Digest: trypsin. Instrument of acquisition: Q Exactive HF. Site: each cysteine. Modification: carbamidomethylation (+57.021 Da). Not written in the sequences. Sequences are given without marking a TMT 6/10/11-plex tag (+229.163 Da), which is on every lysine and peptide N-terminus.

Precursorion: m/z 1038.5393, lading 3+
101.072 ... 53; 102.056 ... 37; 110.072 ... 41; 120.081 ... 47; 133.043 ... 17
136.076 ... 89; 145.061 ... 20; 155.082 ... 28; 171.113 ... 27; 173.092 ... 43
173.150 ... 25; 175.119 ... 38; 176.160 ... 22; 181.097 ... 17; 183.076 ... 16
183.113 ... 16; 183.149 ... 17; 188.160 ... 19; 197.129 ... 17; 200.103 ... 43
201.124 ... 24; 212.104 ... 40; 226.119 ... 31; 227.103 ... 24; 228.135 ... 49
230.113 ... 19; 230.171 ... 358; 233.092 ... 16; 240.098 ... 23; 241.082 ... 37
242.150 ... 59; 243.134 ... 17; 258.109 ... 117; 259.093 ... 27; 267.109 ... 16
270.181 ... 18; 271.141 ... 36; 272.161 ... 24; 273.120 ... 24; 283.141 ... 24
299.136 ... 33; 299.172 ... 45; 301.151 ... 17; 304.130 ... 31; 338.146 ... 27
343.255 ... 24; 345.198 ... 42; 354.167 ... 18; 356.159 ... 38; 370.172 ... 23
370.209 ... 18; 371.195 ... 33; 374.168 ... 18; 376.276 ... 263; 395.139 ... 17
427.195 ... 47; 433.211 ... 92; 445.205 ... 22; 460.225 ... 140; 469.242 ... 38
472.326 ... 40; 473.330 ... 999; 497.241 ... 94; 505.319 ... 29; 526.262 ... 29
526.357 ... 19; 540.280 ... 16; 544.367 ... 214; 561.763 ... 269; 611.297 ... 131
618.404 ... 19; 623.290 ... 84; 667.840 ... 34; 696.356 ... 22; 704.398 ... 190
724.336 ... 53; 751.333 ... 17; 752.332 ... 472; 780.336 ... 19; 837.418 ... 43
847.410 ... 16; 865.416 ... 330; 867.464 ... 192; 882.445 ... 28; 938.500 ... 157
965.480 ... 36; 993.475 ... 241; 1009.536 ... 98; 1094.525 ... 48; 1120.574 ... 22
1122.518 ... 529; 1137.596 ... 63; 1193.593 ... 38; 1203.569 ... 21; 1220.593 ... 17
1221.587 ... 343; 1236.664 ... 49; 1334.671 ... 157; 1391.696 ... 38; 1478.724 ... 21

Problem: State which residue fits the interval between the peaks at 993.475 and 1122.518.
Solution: Between the peaks lies a gap of 129.043, matching glutamate (E), for which the residue mass is 129.043.

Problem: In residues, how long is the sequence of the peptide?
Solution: Residue count: 25.

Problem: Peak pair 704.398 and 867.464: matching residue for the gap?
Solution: Peak-to-peak difference 163.066; matches tyrosine (Y), residue mass 163.063.

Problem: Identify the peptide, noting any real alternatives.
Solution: DDYELQEVIGSGATAVVQAAYCAPK 99%

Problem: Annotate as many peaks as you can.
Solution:
101.072  Q immonium
102.056  E immonium
133.043  C(cam) immonium
136.076  Y immonium
145.061  GS internal
155.082  AT-H2O internal
171.113  IG internal
173.092  AT internal
200.103  QA internal
212.104  GAT-H2O internal
228.135  VQ internal
230.113  GAT internal
230.171  cleaved tag
240.098  QE-H2O internal
242.150  LQ internal
243.134  EL internal
258.109  QE internal
270.181  VIG internal
271.141  QAA internal
272.161  TAV internal
273.120  GSGA internal
299.172  VQA internal
301.151  GATA internal
345.198  b1+
370.209  VQAA internal
371.195  ELQ internal
376.276  y1+
395.139  AYC internal
460.225  b2+
473.330  y2+
526.357  y3-H2O+
544.367  y3+
623.290  b3+
704.398  y4+
724.336  a4+
752.332  b4+
837.418  a5+
847.410  b5-H2O+
865.416  b5+
867.464  y5+
938.500  y6+
965.480  a6+
993.475  b6+
1009.536  y7+
1094.525  a7+
1120.574  y8-NH3+
1122.518  b7+
1137.596  y8+
1193.593  a8+
1203.569  b8-H2O+
1221.587  b8+
1236.664  y9+
1334.671  b9+
1391.696  b10+
1478.724  b11+

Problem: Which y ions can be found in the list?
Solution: y1, y2, y3, y4, y5, y6, y7, y8 and y9.

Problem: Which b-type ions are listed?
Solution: b1, b2, b3, b4, b5, b6, b7, b8, b9, b10 and b11.

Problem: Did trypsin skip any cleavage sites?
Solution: No, none.

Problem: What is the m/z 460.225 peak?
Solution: m/z 460.225, ion b2+, the first 2 residues (DD), charge 1+.